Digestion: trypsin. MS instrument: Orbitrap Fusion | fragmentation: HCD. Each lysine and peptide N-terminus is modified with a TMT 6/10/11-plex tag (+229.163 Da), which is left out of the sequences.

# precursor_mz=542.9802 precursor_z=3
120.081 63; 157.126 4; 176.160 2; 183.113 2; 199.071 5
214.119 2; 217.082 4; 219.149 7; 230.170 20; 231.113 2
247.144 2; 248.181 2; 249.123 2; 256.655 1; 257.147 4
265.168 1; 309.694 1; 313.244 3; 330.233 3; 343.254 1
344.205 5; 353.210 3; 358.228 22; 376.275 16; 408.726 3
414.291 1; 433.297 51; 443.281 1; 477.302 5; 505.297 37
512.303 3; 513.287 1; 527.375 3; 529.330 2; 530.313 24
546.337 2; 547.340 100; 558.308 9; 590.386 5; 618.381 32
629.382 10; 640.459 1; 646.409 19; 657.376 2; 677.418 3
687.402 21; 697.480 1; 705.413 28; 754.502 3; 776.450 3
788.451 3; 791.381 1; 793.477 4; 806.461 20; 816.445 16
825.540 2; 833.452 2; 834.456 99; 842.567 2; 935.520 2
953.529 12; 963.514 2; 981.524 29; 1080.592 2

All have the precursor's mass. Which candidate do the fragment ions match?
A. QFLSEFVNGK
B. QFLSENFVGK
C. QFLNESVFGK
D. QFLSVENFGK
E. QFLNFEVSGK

The answer is A. The counts of b and y ions that match are 12 for A, 8 for B, 5 for C, 6 for D and 5 for E.

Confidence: confident, 99%
Annotation: imm(F) (120.081); int SE-H2O (199.071); int VN (214.119); int SE (217.082); int FV-CO (219.149); intact tag (230.170); int FV (247.144); a1 (330.233); b1 (358.228); y1 (376.275); y2 (433.297); a2 (477.302); b2 (505.297); y3-H2O (529.330); y3-NH3 (530.313); y3 (547.340); a3 (590.386); b3 (618.381); y4-NH3 (629.382); y4 (646.409); a4 (677.418); b4-H2O (687.402); b4 (705.413); y5-NH3 (776.450); y5 (793.477); a5 (806.461); b5-H2O (816.445); b5 (834.456); a6 (953.529); b6-H2O (963.514); b6 (981.524); b7 (1080.592)